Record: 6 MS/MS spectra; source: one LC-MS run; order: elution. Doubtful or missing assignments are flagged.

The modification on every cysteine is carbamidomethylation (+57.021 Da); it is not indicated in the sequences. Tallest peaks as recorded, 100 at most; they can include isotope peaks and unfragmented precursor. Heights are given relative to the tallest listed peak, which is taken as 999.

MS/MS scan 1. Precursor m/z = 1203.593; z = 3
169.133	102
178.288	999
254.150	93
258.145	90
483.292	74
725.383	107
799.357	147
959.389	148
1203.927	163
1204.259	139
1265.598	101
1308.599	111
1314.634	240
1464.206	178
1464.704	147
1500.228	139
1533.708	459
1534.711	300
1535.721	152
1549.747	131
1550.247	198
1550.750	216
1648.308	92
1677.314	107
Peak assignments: y22^2+ 1314.634 | y25^2+ 1464.206 | y29^2+ 1677.314 | b5 483.292 | y25^2+ M+1 1464.704
Assignment: AIANIAQGLESCLYLGNMDSLRDWGHAKDYVK, 0.60
Measured neutral mass: 3607.757 Da

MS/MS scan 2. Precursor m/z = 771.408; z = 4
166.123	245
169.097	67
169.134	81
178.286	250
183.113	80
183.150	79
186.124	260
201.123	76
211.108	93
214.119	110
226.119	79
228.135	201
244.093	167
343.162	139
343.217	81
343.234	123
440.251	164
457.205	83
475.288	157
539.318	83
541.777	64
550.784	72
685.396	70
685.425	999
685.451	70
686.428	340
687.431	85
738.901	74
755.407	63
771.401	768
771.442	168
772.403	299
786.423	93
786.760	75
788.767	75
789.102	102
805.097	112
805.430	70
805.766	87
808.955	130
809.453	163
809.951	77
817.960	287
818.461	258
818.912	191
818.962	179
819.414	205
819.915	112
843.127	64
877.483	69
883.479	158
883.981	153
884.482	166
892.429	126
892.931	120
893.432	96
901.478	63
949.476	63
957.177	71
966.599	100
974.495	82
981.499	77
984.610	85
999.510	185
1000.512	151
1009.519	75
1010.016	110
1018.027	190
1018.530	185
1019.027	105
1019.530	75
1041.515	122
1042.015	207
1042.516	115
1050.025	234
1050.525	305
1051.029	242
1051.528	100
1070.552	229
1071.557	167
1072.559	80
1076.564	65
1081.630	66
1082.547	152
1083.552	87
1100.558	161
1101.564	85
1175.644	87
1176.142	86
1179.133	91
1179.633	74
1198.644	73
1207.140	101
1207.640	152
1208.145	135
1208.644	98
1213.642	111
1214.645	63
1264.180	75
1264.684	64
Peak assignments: none made
Assignment: unknown
Measured neutral mass: 3081.603 Da

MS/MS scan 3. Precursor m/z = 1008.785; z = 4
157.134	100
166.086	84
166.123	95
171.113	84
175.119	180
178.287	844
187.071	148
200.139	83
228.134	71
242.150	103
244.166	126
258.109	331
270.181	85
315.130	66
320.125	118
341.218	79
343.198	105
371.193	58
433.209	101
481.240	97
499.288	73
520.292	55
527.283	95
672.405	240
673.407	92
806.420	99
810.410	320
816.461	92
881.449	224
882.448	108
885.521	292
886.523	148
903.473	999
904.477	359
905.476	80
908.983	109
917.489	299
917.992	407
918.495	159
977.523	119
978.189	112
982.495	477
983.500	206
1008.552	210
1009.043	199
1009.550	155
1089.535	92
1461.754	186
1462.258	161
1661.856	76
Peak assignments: none made
Assignment: no peptide assigned
Measured neutral mass: 4031.111 Da

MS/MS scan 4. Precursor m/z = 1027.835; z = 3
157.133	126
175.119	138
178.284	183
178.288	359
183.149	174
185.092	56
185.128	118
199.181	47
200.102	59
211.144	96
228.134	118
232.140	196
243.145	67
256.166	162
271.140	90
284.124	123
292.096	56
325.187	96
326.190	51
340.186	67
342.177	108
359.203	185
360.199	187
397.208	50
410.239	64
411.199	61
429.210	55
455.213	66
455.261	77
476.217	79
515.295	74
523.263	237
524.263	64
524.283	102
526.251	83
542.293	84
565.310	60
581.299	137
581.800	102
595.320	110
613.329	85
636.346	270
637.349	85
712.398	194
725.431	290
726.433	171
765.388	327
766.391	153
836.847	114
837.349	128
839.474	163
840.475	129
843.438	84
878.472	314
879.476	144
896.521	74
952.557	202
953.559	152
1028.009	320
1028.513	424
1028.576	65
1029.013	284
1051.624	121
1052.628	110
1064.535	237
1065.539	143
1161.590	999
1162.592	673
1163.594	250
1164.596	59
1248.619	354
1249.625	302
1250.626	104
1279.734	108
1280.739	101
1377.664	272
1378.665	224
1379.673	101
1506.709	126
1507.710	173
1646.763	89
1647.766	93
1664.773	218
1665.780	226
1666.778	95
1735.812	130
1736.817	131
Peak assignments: y1 175.119 | y2 232.140 | y3 360.199 | y4 523.263 | y5 636.346 | y6 765.388 | y7 878.472 | y9 1064.535 | y10 1161.590 | y10^2+ 581.299 | y11 1248.619 | y12 1377.664 | y13 1506.709 | y15 1664.773 | y16 1735.812 | b2 185.128 | b3 256.166 | b6 455.261 | b7 542.293 | b8 613.329 | b9 712.398 | b10 843.438 | y15-H2O 1646.763 | b7-H2O 524.283 | b8-H2O 595.320 | a2 157.133 | int(SP) 185.092 | int(AAG) 200.102 | int(AAGA) 271.140 | int(PGE) 284.124 | int(GSM[Oxidation]) 292.096 | int(PGEI) 397.208 | int(PGEIE) 526.251 | y4 M+1 524.263 | y10^2+ M+1 581.800 | y5 M+1 637.349 | y6 M+1 766.391 | y7 M+1 879.476 | y9 M+1 1065.539 | y10 M+1 1162.592 | y10 M+2 1163.594 | y10 M+3 1164.596 | y11 M+1 1249.625 | y11 M+2 1250.626 | y12 M+1 1378.665 | y12 M+2 1379.673 | y13 M+1 1507.710 | y15-H2O M+1 1647.766 | y15 M+1 1665.780 | y15 M+2 1666.778 | y16 M+1 1736.817
Assignment: AIAAGASAVMVGSM[Oxidation]LAGTEESPGEIELYQGR, 0.95
Explained intensity: 64% | Bonds covered: 21 of 30 | Organism: Escherichia coli | Measured neutral mass: 3080.483 Da

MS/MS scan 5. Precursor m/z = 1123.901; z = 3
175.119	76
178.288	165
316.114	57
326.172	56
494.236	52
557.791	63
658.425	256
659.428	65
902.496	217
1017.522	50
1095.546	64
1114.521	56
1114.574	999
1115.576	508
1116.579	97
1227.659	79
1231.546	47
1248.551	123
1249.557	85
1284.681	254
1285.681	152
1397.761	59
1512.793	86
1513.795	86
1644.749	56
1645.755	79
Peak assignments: none made
Assignment: not identified
Measured neutral mass: 3368.681 Da

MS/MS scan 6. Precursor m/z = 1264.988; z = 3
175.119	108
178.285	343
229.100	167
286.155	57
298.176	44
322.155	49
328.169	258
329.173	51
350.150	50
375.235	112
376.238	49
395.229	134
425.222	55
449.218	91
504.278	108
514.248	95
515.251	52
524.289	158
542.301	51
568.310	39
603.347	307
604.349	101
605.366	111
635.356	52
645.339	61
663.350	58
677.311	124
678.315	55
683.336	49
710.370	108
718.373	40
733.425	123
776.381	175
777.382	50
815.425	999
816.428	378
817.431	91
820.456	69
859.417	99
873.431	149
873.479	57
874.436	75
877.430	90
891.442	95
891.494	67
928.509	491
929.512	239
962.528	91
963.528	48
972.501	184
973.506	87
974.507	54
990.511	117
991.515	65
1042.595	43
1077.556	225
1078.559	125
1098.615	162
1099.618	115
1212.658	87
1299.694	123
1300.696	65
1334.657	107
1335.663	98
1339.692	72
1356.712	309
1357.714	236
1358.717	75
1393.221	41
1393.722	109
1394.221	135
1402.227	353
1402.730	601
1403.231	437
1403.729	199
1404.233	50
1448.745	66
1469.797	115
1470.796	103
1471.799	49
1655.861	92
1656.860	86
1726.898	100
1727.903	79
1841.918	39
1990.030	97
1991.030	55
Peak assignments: y1 175.119 | y3 375.235 | y4 504.278 | y5 603.347 | y6 718.373 | y7 815.425 | y8 928.509 | y10 1098.615 | y11 1212.658 | y12 1299.694 | y13 1356.712 | y14 1469.797 | y16 1655.861 | y17 1726.898 | y18 1841.918 | y28^2+ 1402.227 | b5 542.301 | b7 891.442 | b8 990.511 | y13-NH3 1339.692 | y28-H2O^2+ 1393.221 | y28-NH3^2+ 1393.722 | b4-H2O 425.222 | b5-H2O 524.289 | b6-H2O 710.370 | b7-H2O 873.431 | b8-H2O 972.501 | int(PM) 229.100 | int(VW) 286.155 | int(PLS) 298.176 | int(WY-CO) 322.155 | int(PMV) 328.169 | int(WY) 350.150 | int(PPLS) 395.229 | int(VWY) 449.218 | int(PMVW) 514.248 | int(PIQSAA) 568.310 | int(PPLSPI) 605.366 | int(PMVWY) 677.311 | int(PMVWYV) 776.381 | int(PMV) M+1 329.173 | y3 M+1 376.238 | int(PMVW) M+1 515.251 | y5 M+1 604.349 | int(PMVWY) M+1 678.315 | int(PMVWYV) M+1 777.382 | y7 M+1 816.428 | y7 M+2 817.431 | b7-H2O M+1 874.436 | y8 M+1 929.512 | b8-H2O M+1 973.506 | b8-H2O M+2 974.507 | b8 M+1 991.515 | y10 M+1 1099.618 | y12 M+1 1300.696 | y13 M+1 1357.714 | y13 M+2 1358.717 | y28-NH3^2+ M+1 1394.221 | y28^2+ M+1 1402.730 | y28^2+ M+2 1403.231 | y28^2+ M+3 1403.729 | y14 M+1 1470.796 | y14 M+2 1471.799 | y16 M+1 1656.860 | y17 M+1 1727.903
Assignment: TLPMVWYVPPLSPIQSAADAGELGSNGILPDVESLR, 0.99
Explained intensity: 82% | Bonds covered: 18 of 35 | Organism: Escherichia coli | Measured neutral mass: 3791.942 Da

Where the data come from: Material from Escherichia coli was analysed. The sample: run type: fraction series; strain: K12; material: affinity pull-down eluate from cell lysate; genotype: SPA-tagged yacL; treatment: anti-FLAG pull-down, bait YacL; extract: sulfo-SDA crosslinked tryptic peptides, peptide size exclusion fraction; fraction: SEC fraction 06. The proteins had been digested by trypsin. Instrument used: Orbitrap Fusion Lumos.